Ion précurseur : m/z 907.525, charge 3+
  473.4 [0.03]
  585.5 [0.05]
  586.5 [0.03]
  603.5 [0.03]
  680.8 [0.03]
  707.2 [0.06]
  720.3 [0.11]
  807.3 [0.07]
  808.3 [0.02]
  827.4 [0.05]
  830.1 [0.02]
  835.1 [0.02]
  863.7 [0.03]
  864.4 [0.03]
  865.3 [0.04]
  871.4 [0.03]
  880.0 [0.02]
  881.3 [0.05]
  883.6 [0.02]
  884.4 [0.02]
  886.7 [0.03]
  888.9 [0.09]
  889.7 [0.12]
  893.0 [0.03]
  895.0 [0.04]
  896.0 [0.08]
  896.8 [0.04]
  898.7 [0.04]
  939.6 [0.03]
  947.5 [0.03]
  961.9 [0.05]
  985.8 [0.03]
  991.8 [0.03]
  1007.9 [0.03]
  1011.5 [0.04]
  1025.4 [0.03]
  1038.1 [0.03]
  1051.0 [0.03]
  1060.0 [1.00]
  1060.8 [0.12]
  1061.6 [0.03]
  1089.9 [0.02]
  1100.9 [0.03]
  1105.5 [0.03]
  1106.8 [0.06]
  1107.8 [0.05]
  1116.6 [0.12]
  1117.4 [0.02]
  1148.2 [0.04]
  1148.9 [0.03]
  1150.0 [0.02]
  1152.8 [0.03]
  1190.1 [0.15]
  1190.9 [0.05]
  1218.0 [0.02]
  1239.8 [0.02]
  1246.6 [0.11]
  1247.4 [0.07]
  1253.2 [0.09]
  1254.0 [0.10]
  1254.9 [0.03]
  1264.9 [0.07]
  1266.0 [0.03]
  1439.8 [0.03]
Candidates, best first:
#1 QTIFLPVVGLVDPTTLKPGDLVGVNK: 90%
Modifications: none
Calculated mass: 2719.5524 Da
Explained intensity: 40%
Measured neutral mass: 2719.553 Da
Peak identities: y_14++ 720.3; y_17++ 883.6; y_21++ 1060.0; y_22++ 1116.6; y_23++ 1190.1; y_24++ 1246.6; b_5 603.5; b_22++ 1152.8

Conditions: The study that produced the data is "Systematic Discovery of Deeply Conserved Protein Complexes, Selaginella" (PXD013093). In terms of species, the sample is from Selaginella moellendorffii. Digestion was done with trypsin. Spectrometer: Orbitrap Fusion Lumos. Fragments were measured at unit resolution, so match them within 0.5 m/z.